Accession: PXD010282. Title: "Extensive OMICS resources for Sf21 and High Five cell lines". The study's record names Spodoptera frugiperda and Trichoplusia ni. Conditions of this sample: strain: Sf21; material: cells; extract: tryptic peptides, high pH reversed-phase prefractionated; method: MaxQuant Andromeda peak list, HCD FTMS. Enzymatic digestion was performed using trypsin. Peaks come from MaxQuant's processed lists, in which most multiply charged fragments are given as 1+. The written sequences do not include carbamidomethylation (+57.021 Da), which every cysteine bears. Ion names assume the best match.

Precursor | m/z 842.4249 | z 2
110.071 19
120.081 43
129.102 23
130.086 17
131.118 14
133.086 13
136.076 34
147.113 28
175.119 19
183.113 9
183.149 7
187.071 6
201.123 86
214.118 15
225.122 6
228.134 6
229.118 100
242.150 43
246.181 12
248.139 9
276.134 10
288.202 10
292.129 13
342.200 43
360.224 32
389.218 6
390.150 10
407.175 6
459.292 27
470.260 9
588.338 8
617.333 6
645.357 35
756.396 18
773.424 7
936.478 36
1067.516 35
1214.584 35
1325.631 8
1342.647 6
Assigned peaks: 147.113 = y1 +K | 246.181 = y2 +V | 360.224 = y3 +N | 459.292 = y4 +V | 588.338 = y5 +E | 645.357 = y6 +G | 936.478 = y8 +YQ | 1067.516 = y9 +M | 1214.584 = y10 +F | 1342.647 = y11 +Q | 229.118 = b2 +DL | 342.200 = b3 +L | 470.260 = b4 +Q | 617.333 = b5 +F | 129.102 = y1-H2O | 130.086 = y1-NH3 | 201.123 = a2 | 187.071 = int(GE) | 214.118 = int(VN) | 242.150 = int(LQ) | 248.139 = int(QF-CO) | 276.134 = int(QF) | 292.129 = int(YQ) | 389.218 = int(LQF) | 407.175 = int(QFM) | 120.081 = immonium F | 136.076 = immonium Y
Shortlist: {"DLLQFMYQGEVNVK": "99%"}
Theoretical neutral mass: 1682.8338 Da
Error: +0.9 ppm
Measured neutral mass: 1682.835 Da
Order not shown by the fragments: D1-L2, Y7-Q8